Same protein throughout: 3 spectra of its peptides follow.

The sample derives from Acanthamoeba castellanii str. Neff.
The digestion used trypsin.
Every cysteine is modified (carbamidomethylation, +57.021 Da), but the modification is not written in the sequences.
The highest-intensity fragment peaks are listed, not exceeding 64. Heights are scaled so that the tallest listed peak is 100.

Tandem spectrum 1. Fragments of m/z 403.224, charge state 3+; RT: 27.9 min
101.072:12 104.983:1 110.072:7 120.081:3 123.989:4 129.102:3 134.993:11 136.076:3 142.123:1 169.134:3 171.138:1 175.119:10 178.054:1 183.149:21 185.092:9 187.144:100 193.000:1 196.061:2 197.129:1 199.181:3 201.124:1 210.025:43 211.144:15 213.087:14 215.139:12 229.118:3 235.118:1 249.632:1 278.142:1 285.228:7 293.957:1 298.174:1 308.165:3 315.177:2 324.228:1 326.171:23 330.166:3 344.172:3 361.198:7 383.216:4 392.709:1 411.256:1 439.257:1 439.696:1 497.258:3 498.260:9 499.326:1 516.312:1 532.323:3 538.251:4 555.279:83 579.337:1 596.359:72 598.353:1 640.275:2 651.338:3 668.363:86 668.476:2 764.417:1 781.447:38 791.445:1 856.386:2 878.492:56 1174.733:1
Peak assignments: {"175.119": "y1 +R", "361.198": "y2 +W", "498.260": "y3 +H", "249.632": "y3²⁺", "555.279": "y4 +G", "278.142": "y4²⁺", "668.363": "y5 +I", "781.447": "y6 +L", "878.492": "y7 +P", "215.139": "b2 +TL", "330.166": "b3 +D", "344.172": "y2-NH3", "538.251": "y4-NH3", "651.338": "y5-NH3", "326.171": "y5-NH3²⁺", "764.417": "y6-NH3", "197.129": "b2-H2O", "187.144": "a2", "183.149": "int(PL-CO)", "185.092": "int(DP-CO)", "201.124": "int(LD-CO)", "211.144": "int(PL)", "213.087": "int(DP)", "229.118": "int(LD)", "324.228": "int(PLI)", "439.257": "int(LDPL)", "110.072": "imm. H"}
Top hit: TLDPLIGHWR
Match confidence: high

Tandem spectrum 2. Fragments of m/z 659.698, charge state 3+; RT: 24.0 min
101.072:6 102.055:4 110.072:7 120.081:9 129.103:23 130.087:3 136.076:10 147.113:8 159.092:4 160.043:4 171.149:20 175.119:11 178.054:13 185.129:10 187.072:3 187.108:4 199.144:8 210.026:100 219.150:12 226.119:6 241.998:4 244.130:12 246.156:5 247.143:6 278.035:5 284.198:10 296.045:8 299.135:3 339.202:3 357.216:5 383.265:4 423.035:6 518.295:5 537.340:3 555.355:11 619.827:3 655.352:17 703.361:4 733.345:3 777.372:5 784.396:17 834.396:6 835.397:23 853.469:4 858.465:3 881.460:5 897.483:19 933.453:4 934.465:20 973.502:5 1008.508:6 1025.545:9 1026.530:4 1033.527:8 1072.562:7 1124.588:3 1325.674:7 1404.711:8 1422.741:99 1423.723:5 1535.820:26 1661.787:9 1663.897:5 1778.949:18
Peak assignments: {"175.119": "y1 +R", "518.295": "y4 +TLE", "655.352": "y5 +H", "784.396": "y6 +E", "897.483": "y7 +I", "1025.545": "y8 +Q", "1124.588": "y9 +V", "619.827": "y10²⁺ +N", "1325.674": "y11 +S", "1422.741": "y12 +P", "1535.820": "y13 +L", "1663.897": "y14 +K", "1778.949": "y15 +D", "199.144": "b2 +VV", "555.355": "b5 +DKL", "853.469": "b8 +PSN", "1008.508": "y8-NH3", "1404.711": "y12-H2O", "703.361": "y12-NH3²⁺", "881.460": "y15-NH3²⁺", "537.340": "b5-H2O", "171.149": "a2", "244.130": "int(DK)", "299.135": "int(PSN)", "357.216": "int(DKL)", "101.072": "imm. Q", "102.055": "imm. E", "110.072": "imm. H"}
Top hit: VVDKLPSNVQIEHTLER
Match confidence: high
Likely co-fragmented peptide: IAVVVGTVTDDAR, charge 2, m/z 658.36; its peaks: b2 185.129, y2 246.156, b3 284.198, b4 383.265, y7 777.372, y8 834.396

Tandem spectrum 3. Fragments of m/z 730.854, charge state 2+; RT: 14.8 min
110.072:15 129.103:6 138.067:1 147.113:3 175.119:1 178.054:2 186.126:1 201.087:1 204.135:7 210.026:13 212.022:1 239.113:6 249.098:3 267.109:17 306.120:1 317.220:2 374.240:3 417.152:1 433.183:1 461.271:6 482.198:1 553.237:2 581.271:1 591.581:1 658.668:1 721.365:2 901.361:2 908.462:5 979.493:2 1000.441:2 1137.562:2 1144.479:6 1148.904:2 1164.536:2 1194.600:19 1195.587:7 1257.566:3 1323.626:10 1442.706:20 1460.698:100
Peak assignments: {"147.113": "y1 +K", "204.135": "y2 +G", "317.220": "y3 +L", "374.240": "y4 +G", "461.271": "y5 +S", "908.462": "y10", "979.493": "y11 +A", "1137.562": "y13 +SA", "1194.600": "y14 +G", "1323.626": "y15 +E", "267.109": "b2 +HE", "482.198": "b5 +GSA", "553.237": "b6 +A", "901.361": "b10", "1000.441": "b11 +V", "1144.479": "b13 +SG", "1257.566": "b14 +L", "129.103": "y1-H2O", "249.098": "b2-H2O", "306.120": "b3-H2O", "239.113": "a2", "1460.698": "parent", "110.072": "imm. H"}
Top hit: HEGSAASSSSVSGLGK
Match confidence: high

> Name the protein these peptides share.
HAM1-like N-terminal domain-containing protein (ACA1_157970, L8H976).

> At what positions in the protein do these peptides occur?
VVDKLPSNVQIEHTLER (98-114), HEGSAASSSSVSGLGK (308-323), TLDPLIGHWR (421-430).

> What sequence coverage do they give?
43 of 776 residues, which is 6%.